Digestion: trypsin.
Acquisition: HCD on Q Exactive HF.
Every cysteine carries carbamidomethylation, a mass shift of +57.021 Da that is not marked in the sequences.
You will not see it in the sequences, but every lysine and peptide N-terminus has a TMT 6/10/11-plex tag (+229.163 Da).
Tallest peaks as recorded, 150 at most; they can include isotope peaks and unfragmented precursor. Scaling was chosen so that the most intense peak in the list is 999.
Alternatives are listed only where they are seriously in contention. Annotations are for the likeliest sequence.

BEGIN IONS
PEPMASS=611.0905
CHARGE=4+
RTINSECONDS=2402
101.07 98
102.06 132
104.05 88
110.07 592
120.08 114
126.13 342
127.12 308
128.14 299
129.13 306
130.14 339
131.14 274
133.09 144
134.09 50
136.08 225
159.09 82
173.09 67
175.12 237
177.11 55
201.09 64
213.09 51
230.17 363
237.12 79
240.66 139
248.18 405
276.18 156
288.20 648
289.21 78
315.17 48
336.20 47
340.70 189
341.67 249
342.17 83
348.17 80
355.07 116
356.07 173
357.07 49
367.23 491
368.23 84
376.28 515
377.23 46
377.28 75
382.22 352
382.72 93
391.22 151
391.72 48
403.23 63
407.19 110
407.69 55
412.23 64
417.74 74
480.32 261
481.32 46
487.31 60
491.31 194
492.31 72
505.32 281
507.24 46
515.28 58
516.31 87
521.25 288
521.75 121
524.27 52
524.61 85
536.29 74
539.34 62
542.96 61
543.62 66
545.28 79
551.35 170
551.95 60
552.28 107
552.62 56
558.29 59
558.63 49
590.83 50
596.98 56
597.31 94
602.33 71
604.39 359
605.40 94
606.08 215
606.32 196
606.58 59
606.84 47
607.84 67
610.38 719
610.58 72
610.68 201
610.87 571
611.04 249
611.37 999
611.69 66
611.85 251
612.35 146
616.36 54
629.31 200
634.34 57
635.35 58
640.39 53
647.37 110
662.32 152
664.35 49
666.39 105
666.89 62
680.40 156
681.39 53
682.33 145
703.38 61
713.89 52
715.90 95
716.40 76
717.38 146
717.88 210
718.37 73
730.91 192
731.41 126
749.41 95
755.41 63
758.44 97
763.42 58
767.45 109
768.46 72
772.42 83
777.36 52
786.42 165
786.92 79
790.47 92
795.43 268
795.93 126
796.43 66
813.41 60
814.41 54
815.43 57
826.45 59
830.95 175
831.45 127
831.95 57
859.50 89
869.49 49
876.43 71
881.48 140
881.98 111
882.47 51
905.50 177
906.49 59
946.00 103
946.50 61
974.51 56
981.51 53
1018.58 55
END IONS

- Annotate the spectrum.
  - Imm-E, 102.06
- Imm-H, 110.07
- reporter ion, 126.13
- reporter ion, 127.12
- reporter ion, 128.14
- reporter ion, 129.13
- reporter ion, 130.14
- reporter ion, 131.14
- y1, 175.12
- cleaved tag, 230.17
- b2(2+), 240.66
- b3(2+), 276.18
- y2, 288.20
- y2 13C, 289.21
- b4(2+), 340.70
- b1, 367.23
- b1 13C, 368.23
- b5-H2O(2+), 382.22
- b5-H2O(2+) 13C, 382.72
- b5(2+), 391.22
- b5(2+) 13C, 391.72
- y3, 403.23
- b6-H2O(2+), 417.74
- b2, 480.32
- b2 13C, 481.32
- y4, 516.31
- b3, 551.35
- internal-EKD, 602.33
- precursor-NH3(4+), 606.84
- y9(2+), 666.39
- y9(2+) 13C, 666.89
- b4, 680.40
- y10(2+), 730.91
- y6, 758.44
- b5-H2O, 763.42
- y11-H2O(2+), 786.42
- y11-H2O(2+) 13C, 786.92
- y11(2+), 795.43
- y11(2+) 13C, 795.93
- y11(2+) 13C2, 796.43
- y12(2+), 830.95
- y12(2+) 13C, 831.45
- y12(2+) 13C2, 831.95
- y7, 859.50
- y13(2+), 881.48
- y13(2+) 13C, 881.98
- y14(2+), 946.00
- y14(2+) 13C, 946.50
- y8, 974.51
- b7, 981.51

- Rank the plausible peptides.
  HLAETAEEKDTELLDLR
Estimated probability: 0.99